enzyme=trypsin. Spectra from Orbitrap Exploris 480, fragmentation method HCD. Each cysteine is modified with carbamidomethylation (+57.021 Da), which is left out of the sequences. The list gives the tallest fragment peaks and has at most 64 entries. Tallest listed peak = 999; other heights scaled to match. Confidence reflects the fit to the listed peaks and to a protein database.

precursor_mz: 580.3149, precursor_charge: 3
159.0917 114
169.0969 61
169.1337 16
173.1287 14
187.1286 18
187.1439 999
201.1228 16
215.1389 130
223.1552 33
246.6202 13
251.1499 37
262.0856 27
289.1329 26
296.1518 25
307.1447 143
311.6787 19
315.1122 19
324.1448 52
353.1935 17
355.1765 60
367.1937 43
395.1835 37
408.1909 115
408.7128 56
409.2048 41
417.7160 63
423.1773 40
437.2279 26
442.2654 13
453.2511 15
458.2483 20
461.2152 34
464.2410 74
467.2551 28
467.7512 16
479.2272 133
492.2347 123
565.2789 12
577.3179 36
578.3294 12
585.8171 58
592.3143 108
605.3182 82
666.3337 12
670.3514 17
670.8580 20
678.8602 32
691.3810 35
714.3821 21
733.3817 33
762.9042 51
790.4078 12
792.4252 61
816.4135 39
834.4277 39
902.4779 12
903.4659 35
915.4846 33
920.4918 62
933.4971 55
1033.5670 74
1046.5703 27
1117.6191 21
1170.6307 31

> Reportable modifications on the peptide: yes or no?
None.

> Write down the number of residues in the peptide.
Number of residues: 15.

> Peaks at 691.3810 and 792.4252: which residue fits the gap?
Subtraction gives 101.0442, which matches the residue mass of threonine (T) (101.0477).

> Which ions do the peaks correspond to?
307.1447  y2 +CK
408.1909  y3 +T
479.2272  y4 +A
592.3143  y5 +I
691.3810  y6 +V
792.4252  y7 +T
920.4918  y8 +Q
1033.5670  y9 +I
1170.6307  y10 +H
585.8171  y10^2
678.8602  y11^2 +W
714.3821  y12^2 +A
762.9042  y13^2 +P
215.1389  b2 +TI
289.1329  y2-H2O
461.2152  y4-H2O
902.4779  y8-H2O
903.4659  y8-NH3
670.3514  y11-NH3^2
187.1439  a2
169.0969  int(PA)
173.1287  int(TV-CO)
201.1228  int(TV)
223.1552  int(HI-CO)
251.1499  int(HI)
262.0856  int(TC)
296.1518  int(WH-CO)
324.1448  int(WH)
355.1765  int(PAW)
395.1835  int(AWH)
437.2279  int(WHI)
442.2654  int(IQTV)
492.2347  int(PAWH)
605.3182  int(PAWHI)
733.3817  int(PAWHIQ)
159.0917  imm W
670.8580  y11-NH3^2 M+1

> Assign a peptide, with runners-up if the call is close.
TIPAWHIQTVIATCK
How sure: almost certain, 99%

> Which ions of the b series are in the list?
b2.